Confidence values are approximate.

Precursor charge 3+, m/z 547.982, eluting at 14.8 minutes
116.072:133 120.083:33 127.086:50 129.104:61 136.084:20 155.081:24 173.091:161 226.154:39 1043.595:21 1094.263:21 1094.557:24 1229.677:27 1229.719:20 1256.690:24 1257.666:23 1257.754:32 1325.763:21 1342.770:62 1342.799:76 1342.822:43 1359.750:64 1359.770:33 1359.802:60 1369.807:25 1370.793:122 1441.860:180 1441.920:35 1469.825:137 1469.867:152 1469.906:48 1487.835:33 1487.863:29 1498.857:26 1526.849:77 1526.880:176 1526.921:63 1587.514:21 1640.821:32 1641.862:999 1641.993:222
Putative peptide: GPKPLFRRMSSLVGP
Estimated probability: 90%
Modified residues: none
Elemental formula: C74H124N22O18S
Calculated monoisotopic mass: 1640.9185 Da
Bonds covered: 6 of 14
Protein: B-lymphocyte antigen CD20 (MS4A1, P11836)
Protein positions: 26-40
Species: Homo sapiens
Fragment matches: y2 (173.091); b13 (1469.825); y1 (116.072); b12 (1370.793); b14 (1526.849); y12 (1359.750); a12 (1342.770); a2 (127.086); imm. F (120.083); y13 (1487.863); a14 (1498.857); b2 (155.081); b11 (1257.666)

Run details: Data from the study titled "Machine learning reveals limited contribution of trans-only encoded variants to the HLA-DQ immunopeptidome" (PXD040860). The specimen is from Homo sapiens. The sample: run type: fraction series; strain: IHW09090; material: HLA-homozygous B lymphoblastoid cells; medium: RPMI with 15% fetal bovine serum and sodium pyruvate; extract: HLA-DQ-bound peptides (SPVL3 antibody affinity eluate); fraction: RP-HPLC fraction 22. Sample preparation did not include digestion with a protease. Source instrument: TripleTOF 5600.